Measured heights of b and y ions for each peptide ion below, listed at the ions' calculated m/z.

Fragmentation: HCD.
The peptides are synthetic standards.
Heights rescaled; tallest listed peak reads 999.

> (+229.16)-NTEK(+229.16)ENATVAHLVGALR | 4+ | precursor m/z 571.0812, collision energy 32
175.119 | 83 (y1)
383.240 | 194 (y7++)
416.262 | 250 (y4)
418.759 | 55 (y8++)
466.284 | 28 (b4++)
515.330 | 611 (y5)
530.806 | 55 (b5++)
551.970 | 389 (b11+++)
587.827 | 83 (b6++)
589.665 | 194 (b12+++)
622.688 | 55 (b13+++)
623.346 | 166 (b7++)
628.414 | 444 (y6)
641.695 | 28 (b14+++)
665.374 | 139 (b15+++)
673.869 | 361 (b8++)
675.878 | 28 (y13++)
723.404 | 389 (b9++)
758.922 | 999 (b10++)
765.473 | 166 (y7)
827.452 | 55 (b11++)
836.510 | 83 (y8)

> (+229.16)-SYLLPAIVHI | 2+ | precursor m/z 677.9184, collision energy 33
269.161 | 999 (y2)
317.202 | 30 (b1)
368.229 | 180 (y3)
480.266 | 50 (b2)
481.313 | 20 (y4)
593.350 | 210 (b3)
612.371 | 200 (b9++)
649.403 | 60 (y6)
706.434 | 729 (b4)
803.486 | 20 (b5)
874.524 | 400 (b6)
987.608 | 380 (b7)
1086.676 | 440 (b8)

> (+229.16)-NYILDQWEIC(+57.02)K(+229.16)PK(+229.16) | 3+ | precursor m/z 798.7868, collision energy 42
344.213 | 549 (b1)
376.276 | 330 (y1)
415.797 | 30 (y3++)
473.328 | 999 (y2)
495.812 | 80 (y4++)
507.276 | 769 (b2)
552.354 | 90 (y5++)
616.875 | 40 (y6++)
620.361 | 599 (b3)
709.915 | 50 (y7++)
733.445 | 290 (b4)
773.944 | 40 (y8++)
830.586 | 80 (y3)
831.458 | 80 (y9++)
848.472 | 709 (b5)
888.000 | 20 (y10++)
961.516 | 20 (b11++)
976.530 | 280 (b6)
990.617 | 160 (y4)
1103.701 | 100 (y5)
1162.609 | 70 (b7)
1232.744 | 70 (y6)
1291.652 | 100 (b8)
1404.736 | 50 (b9)
1418.823 | 40 (y7)